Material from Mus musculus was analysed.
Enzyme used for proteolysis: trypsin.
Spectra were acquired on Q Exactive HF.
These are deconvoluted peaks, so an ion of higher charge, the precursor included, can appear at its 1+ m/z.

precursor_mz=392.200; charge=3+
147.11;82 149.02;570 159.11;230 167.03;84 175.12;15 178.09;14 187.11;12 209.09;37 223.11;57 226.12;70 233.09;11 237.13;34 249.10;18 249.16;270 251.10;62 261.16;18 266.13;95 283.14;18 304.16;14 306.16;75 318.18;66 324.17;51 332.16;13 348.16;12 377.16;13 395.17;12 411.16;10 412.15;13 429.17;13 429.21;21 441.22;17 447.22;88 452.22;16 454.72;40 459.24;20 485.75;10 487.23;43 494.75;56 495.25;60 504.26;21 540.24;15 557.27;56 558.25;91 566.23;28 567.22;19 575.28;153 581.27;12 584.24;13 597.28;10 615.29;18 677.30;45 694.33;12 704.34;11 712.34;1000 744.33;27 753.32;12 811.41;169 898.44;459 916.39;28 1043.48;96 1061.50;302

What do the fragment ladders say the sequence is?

For precursor m/z 392.200 and charge 3+: neutral mass 1173.578 Da.

y series | from C-terminus | start H2O + H+ (19.018):
y1 147.11: +128.09 = K
y2 261.16: +114.05 = N
y3 318.18: +57.02 = G
y4 447.22: +129.04 = E
y5 575.28: +128.06 = Q
y6 712.34: +137.06 = H
y7 811.41: +99.07 = V
y8 898.44: +87.03 = S
y9 1061.50: +163.06 = Y
Last y -> MH+ (whole peptide): 113.09 = L/I

The peptide in the match is LYSVHQEGNK, at 1173.578 Da by calculation. Telling L from I takes more than these masses.

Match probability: 99%
Peak identities: y1 (147.11), SV-CO internal (159.11), SV internal (187.11), YS-CO internal (223.11), YS-H2O internal (233.09), VH internal (237.13), a2 (249.16), YS internal (251.10), y2 (261.16), HQ internal (266.13), SVH-H2O internal (306.16), y3 (318.18), SVH internal (324.17), y6-NH3 2+ (348.16), HQE-H2O internal (377.16), HQE internal (395.17), QEGN internal (429.17), b7 2+ (429.21), y4 (447.22), SVHQ internal (452.22), YSVH internal (487.23), y5-H2O (557.27), y5-NH3 (558.25), y5 (575.28), y6-H2O (694.33), y6 (712.34), y7 (811.41), y8 (898.44), y9-H2O (1043.48), y9 (1061.50)